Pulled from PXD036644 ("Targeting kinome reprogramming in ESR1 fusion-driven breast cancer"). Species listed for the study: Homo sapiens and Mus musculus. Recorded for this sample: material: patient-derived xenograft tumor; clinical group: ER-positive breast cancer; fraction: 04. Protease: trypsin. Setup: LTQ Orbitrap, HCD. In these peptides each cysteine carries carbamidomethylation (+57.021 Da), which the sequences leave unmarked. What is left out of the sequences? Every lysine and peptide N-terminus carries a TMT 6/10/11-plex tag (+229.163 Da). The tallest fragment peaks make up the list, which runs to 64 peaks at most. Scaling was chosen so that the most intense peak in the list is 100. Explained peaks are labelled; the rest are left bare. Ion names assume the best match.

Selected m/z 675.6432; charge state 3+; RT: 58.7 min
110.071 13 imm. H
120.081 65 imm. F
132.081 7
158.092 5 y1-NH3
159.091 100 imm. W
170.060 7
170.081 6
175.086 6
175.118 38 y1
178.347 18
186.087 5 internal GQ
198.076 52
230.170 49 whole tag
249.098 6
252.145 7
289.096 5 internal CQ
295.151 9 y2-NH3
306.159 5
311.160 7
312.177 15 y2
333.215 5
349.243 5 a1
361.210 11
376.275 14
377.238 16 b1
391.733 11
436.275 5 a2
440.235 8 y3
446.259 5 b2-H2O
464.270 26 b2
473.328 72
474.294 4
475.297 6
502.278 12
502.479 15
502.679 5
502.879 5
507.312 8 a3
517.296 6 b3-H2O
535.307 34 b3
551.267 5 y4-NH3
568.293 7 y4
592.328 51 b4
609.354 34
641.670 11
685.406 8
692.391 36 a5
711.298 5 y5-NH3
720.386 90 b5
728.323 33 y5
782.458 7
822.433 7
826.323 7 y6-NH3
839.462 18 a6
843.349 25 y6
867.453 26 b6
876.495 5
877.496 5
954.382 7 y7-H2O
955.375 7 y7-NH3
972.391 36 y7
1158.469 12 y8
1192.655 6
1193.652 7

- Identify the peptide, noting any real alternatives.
  FSAGQFWEDCQQHR
How sure: 99%

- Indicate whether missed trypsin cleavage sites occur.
  No missed sites.